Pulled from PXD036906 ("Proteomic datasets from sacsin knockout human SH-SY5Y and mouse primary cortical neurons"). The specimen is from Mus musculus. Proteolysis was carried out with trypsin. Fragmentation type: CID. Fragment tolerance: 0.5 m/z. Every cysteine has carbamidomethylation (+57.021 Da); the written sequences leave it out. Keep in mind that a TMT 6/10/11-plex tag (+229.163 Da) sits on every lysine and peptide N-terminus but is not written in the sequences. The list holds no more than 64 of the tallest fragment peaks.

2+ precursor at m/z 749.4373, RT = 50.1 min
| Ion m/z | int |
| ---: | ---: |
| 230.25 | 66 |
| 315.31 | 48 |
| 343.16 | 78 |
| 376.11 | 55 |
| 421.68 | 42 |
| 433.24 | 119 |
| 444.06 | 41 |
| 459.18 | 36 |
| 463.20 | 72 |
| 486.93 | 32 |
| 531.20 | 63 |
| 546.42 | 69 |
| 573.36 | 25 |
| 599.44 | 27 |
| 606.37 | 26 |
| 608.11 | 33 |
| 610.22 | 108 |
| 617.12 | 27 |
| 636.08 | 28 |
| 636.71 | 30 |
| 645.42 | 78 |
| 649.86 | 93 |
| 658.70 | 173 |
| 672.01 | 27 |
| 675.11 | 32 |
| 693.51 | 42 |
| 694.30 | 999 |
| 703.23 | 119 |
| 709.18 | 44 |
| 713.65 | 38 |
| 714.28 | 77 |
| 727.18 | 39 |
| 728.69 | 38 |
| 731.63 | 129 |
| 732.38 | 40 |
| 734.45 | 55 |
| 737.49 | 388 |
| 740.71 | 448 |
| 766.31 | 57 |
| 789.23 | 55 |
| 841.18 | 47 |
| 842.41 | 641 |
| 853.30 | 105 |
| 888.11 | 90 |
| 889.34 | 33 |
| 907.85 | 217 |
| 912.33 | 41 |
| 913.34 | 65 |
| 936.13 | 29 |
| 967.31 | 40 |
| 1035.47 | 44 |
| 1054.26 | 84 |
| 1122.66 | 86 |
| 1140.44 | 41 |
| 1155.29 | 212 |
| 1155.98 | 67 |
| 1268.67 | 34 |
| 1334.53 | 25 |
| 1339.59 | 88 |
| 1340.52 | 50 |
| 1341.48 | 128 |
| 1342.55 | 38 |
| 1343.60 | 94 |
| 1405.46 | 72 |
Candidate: ITSNSGVFSK 99%
PTMs: only the fixed ones
Chemical formula: C61[13C]8H114N14[15N]2O20
Monoisotopic mass: 1496.8604 Da
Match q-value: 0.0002
Taxon: Mus musculus
Precursor neutral mass: 1496.860 Da
Matched peaks:
y1: 376.11
y2: 463.20
y3: 610.22
y4: 709.18
y5: 766.31
y6: 853.30
y7: 967.31
y8: 1054.26
y9: 1155.29
b1: 343.16
b2: 444.06
b3: 531.20
b4: 645.42
b5: 732.38
b6: 789.23
b7: 888.11
b8: 1035.47
b9: 1122.66
b5-H2O: 714.28
a1: 315.31
a4: 617.12
parent-H2O++: 740.71